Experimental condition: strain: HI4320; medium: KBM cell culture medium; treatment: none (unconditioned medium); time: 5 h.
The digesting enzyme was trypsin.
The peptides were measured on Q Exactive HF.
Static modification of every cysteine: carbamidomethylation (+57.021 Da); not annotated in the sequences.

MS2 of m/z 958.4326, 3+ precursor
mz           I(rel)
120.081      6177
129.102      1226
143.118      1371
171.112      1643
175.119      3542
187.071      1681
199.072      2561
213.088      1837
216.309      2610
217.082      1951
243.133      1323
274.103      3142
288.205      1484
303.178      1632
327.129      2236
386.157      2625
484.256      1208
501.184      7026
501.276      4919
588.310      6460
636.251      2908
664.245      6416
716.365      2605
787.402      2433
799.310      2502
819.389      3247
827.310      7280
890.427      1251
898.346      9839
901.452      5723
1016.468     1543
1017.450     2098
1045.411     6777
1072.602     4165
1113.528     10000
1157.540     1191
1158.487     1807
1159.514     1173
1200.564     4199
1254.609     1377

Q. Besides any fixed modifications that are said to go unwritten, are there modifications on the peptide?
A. Yes. Reportable: cyclisation to pyroglutamate on the N-terminus.

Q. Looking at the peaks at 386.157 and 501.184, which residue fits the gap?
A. The two peaks differ by 115.027; this matches aspartate (D), residue mass 115.027.

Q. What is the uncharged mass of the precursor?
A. 2872.276 Da = 3 × (m/z − 1.00728).

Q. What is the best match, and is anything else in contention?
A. {"[Gln->pyro-Glu]-QHHDYYAFLESEGLSPDNAQSPTGAR": "confident"}

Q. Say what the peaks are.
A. y11 1113.528 | b7 898.346 | b6 827.310 | b4 501.184 | b8 1045.411 | y6 588.310 | b5 664.245 | F immonium 120.081 | y9 901.452 | y5 501.276 | y12 1200.564 | y1 175.119 | int(SEG) 274.103 | a5 636.251 | b3 386.157 | y7 716.365 | int(ES-H2O) 199.072 | a6 799.310 | y8 787.402 | int(PDN) 327.129 | int(ES) 217.082 | int(PD) 213.088 | b9 1158.487 | int(EG) 187.071 | int(GL) 171.112 | y3 303.178 | y10 1016.468 | int(GL-CO) 143.118 | int(LE) 243.133 | y5-NH3 484.256